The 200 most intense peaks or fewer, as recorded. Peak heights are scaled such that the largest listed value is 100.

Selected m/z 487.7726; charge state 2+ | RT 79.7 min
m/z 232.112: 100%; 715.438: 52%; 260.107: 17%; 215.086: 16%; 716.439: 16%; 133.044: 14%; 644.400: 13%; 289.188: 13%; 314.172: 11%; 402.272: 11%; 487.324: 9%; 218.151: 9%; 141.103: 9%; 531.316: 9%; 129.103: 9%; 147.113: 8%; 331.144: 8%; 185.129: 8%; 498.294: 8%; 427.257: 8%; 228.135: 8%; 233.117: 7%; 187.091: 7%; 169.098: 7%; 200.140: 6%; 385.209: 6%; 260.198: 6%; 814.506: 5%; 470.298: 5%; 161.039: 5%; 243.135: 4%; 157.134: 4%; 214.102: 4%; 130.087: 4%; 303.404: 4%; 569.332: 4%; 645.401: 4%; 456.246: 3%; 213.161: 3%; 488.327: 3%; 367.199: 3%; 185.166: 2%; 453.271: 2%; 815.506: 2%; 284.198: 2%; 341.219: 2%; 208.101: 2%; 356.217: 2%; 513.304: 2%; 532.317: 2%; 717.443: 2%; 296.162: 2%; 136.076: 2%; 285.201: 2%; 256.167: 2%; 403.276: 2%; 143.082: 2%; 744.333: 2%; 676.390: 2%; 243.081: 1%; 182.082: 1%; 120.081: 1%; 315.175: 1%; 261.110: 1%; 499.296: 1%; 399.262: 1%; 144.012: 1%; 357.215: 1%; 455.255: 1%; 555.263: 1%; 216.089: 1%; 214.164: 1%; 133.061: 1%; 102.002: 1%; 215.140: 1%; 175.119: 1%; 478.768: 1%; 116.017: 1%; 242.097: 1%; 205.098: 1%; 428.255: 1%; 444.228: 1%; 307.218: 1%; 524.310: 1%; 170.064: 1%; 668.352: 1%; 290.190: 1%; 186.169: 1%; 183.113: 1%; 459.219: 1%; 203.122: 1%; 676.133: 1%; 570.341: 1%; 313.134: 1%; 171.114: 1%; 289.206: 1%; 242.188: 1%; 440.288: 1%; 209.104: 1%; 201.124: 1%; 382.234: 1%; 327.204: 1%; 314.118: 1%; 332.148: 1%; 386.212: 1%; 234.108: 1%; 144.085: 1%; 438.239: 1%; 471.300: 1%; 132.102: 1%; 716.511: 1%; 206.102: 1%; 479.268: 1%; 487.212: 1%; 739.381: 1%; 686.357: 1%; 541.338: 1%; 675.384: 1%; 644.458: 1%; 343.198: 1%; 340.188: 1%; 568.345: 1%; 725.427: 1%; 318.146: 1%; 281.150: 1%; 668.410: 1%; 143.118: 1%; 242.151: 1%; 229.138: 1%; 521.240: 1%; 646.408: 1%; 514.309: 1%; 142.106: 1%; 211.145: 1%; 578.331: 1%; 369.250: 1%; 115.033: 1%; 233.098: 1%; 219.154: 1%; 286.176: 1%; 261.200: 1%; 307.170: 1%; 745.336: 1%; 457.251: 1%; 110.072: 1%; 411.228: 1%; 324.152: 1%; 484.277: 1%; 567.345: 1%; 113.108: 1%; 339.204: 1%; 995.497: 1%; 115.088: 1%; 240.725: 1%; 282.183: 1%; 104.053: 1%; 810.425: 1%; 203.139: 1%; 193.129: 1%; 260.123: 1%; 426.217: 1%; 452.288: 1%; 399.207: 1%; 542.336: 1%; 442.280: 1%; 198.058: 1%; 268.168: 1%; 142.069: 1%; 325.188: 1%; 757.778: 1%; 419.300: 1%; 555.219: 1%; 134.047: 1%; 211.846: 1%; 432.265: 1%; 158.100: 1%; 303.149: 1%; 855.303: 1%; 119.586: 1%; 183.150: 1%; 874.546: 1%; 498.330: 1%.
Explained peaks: y1+ 147.113, y2+ 218.151, y3+ 289.188, y4+ 402.272, y5+ 531.316, y6+ 644.400, y7+ 715.438, y8+ 814.506, b2+ 260.107, b3+ 331.144, b4+ 444.228, b6+ 686.357, y1-H2O+ 129.103, y1-NH3+ 130.087, y2-H2O+ 200.140, y2-NH3+ 201.124, y4-NH3++ 193.129, y5-H2O+ 513.304, b2-H2O+ 242.097, b3-H2O+ 313.134, b4-H2O+ 426.217, b5-H2O+ 555.263, b6-H2O+ 668.352, b7-H2O+ 739.381, b8-H2O+ 810.425, a1+ 133.044, a2+ 232.112, a3+ 303.149, parent-H2O++ 478.768, int. AA-CO 115.088, int. AA 143.082, int. VA-CO 143.118, int. AL-CO 157.134, int. VA 171.114, int. AL 185.129, int. LE-CO 215.140, int. LE 243.135, int. LAA 256.167, int. VAL 284.198, int. ALE-H2O 296.162, int. ALE 314.172, int. LEL 356.217, int. ELAA 385.209, int. ALEL 427.257, a1+ isotope 134.047, y2+ isotope 219.154, a2+ isotope 233.117, b2+ isotope 261.110, y3+ isotope 290.190, int. ALE isotope 315.175, b3+ isotope 332.148, int. ELAA isotope 386.212, y4+ isotope 403.276, parent-H2O++ isotope 479.268, y5-H2O+ isotope 514.309, y5+ isotope 532.317, y6+ isotope 645.401, y6+ 2nd isotope 646.408, y7+ isotope 716.439, y7+ 2nd isotope 717.443, y8+ isotope 815.506
Best match: C[+57.0215]VALELAAK
Confidence in the match: very high, 99%
Alternatives: nothing close
Monoisotopic mass: 973.5267 Da
Matched intensity: 67%
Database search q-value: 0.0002
Order not shown by the fragments: none

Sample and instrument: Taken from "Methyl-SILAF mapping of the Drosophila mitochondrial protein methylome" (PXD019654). Species of origin: Drosophila melanogaster. Digestion of the proteins employed trypsin. The fragments were produced by HCD.